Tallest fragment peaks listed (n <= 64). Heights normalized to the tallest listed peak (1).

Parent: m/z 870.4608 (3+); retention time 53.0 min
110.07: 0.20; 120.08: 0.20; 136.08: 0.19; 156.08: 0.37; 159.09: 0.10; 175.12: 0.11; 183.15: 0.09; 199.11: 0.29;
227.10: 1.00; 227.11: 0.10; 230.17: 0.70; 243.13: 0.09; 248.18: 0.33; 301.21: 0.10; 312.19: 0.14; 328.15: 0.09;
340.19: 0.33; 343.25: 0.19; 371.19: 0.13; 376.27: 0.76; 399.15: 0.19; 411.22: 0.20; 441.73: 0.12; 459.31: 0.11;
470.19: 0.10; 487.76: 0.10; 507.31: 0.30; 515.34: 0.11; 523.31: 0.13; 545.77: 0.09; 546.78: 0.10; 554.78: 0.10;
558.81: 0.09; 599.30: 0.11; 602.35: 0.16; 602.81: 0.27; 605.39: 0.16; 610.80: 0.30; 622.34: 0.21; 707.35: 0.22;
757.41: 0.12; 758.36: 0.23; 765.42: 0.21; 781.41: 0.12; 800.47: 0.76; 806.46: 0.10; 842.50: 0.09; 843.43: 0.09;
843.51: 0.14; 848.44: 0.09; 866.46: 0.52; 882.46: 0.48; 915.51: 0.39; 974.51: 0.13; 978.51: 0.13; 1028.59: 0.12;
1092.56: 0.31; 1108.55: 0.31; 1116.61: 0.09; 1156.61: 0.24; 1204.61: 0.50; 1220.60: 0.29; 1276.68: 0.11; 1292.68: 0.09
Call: [TMT6plex]-QM[Oxidation]IYTPEIALPEGDALDMK[TMT6plex]
Conf.: more likely than not
Next best: [TMT6plex]-QMIYTP[Oxidation]EIALPEGDALDMK[TMT6plex] (less likely); [TMT6plex]-QMIYTPEIALP[Oxidation]EGDALDMK[TMT6plex] (less likely)
Too few site-determining ions to place the modification firmly.
Protein: DUF4198 domain-containing protein (DQK91_18590, A0A6P1ZCS2) | Location: 23-41 | Protein's organism: Oceanidesulfovibrio marinus | Measured neutral mass: 2608.361 Da
Annotated peaks (top candidate):
136.08 immonium Y
230.17 whole tag
340.19 int. PEI
376.27 y1
399.15 int. PEGD
411.22 int. PEIA
470.19 int. PEGDA
507.31 y2
602.81 y9++
622.34 y3
781.41 b4
806.46 y5
882.46 b5
915.51 b6-CH4SO
978.51 y7
1108.55 b7
1204.61 y9
1292.68 b9

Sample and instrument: The biological material was derived from Oceanidesulfovibrio marinus. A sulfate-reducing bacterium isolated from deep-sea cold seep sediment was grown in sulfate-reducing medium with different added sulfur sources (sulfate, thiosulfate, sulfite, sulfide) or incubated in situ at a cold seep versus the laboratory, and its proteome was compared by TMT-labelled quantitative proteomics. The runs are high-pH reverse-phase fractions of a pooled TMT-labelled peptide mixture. Conditions of this sample: run type: fraction series; strain: CS1; material: cells. Protease: trypsin. Note that the data were acquired on Q Exactive Plus with HCD fragmentation.